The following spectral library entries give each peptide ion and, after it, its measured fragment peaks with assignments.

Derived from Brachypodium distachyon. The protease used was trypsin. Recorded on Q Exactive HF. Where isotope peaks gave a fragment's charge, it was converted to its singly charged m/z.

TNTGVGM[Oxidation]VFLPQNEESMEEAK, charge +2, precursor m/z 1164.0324
1291.55 Th / 100 [y11]
2325.19 Th / 26
1404.63 Th / 17 [y12]
1551.69 Th / 12 [y13]
694.31 Th / 9 [y6]
216.10 Th / 8 [b2]
1018.49 Th / 8 [b10-18]
759.34 Th / 6 [b8-17]
660.27 Th / 5 [b7-17]
1855.82 Th / 5 [y16 13C]
129.10 Th / 4 [y1-18]
659.28 Th / 4 [b7-18]
356.16 Th / 4 [b4-18]
374.17 Th / 4 [b4]
823.35 Th / 4 [y7]
1066.43 Th / 4 [y9]
1650.78 Th / 4 [y14]
1854.80 Th / 4 [y16]
329.19 Th / 3
304.13 Th / 3 [int. VGM[Oxidation]]
512.24 Th / 3 [b6-18]
776.36 Th / 3 [b8]
218.15 Th / 3 [y2]
607.28 Th / 3 [y5]
906.41 Th / 3 [b9-17]
175.12 Th / 3
1406.62 Th / 3
294.17 Th / 3
1274.52 Th / 3 [y11-17]
1651.74 Th / 3
473.24 Th / 3 [b5]
758.35 Th / 3 [b8-18]
952.39 Th / 3 [y8]
2309.10 Th / 3
455.22 Th / 3 [b5-18]
1790.80 Th / 3
476.24 Th / 2 [y4]
1074.40 Th / 2
923.43 Th / 2 [b9]
469.20 Th / 2 [int. PQNE]
1001.47 Th / 2
205.06 Th / 2 [int. GM[Oxidation]]
972.50 Th / 2
445.24 Th / 2 [a5]
905.41 Th / 2 [b9-18]
1020.48 Th / 2
147.11 Th / 2 [y1]
880.41 Th / 2
779.41 Th / 2
317.15 Th / 2 [b3]
955.47 Th / 2
1273.53 Th / 2 [y11-18]
748.37 Th / 2 [a8]
495.22 Th / 2
258.14 Th / 2 [int. TGV]
677.29 Th / 2 [b7]
228.13 Th / 2
1036.51 Th / 2 [b10]
598.25 Th / 2 [int. PQNEE]
564.28 Th / 2
1177.46 Th / 2 [y10-17]
1186.59 Th / 1
859.42 Th / 1
1573.75 Th / 1
Chance of being right: 0.99

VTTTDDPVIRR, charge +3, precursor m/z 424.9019
640.42 Th / 100 [y5]
175.12 Th / 43 [y1]
173.13 Th / 28 [a2]
1072.57 Th / 25 [y9]
200.14 Th / 24
406.20 Th / 24
129.10 Th / 24
136.08 Th / 23
620.27 Th / 23
519.29 Th / 22
147.11 Th / 21
128.11 Th / 18
249.10 Th / 18
572.39 Th / 16
249.16 Th / 15
201.12 Th / 15 [b2]
251.12 Th / 14
1173.62 Th / 14 [y10]
322.19 Th / 14
755.45 Th / 14 [y6]
183.11 Th / 13 [b2-18]
130.09 Th / 13
169.13 Th / 12
110.07 Th / 12
294.18 Th / 11
606.29 Th / 10
120.08 Th / 10
215.68 Th / 10
971.52 Th / 10 [y8]
283.18 Th / 9
488.32 Th / 9
155.12 Th / 9
197.13 Th / 9
619.27 Th / 8
215.57 Th / 8
246.16 Th / 8
473.32 Th / 7
552.24 Th / 7
362.18 Th / 7
203.10 Th / 7
665.32 Th / 7
276.17 Th / 7
1137.61 Th / 6
215.59 Th / 6
277.15 Th / 6
159.11 Th / 6
112.09 Th / 6 [immonium R-17]
185.16 Th / 5
734.35 Th / 5
743.34 Th / 5
605.29 Th / 5
491.23 Th / 5
601.40 Th / 5
444.30 Th / 5
131.12 Th / 5
228.13 Th / 4
221.10 Th / 4
187.11 Th / 4
279.12 Th / 4
602.26 Th / 4
215.72 Th / 4
215.54 Th / 4
158.09 Th / 4 [y1-17]
623.40 Th / 4 [y5-17]
Chance of being right: 0.99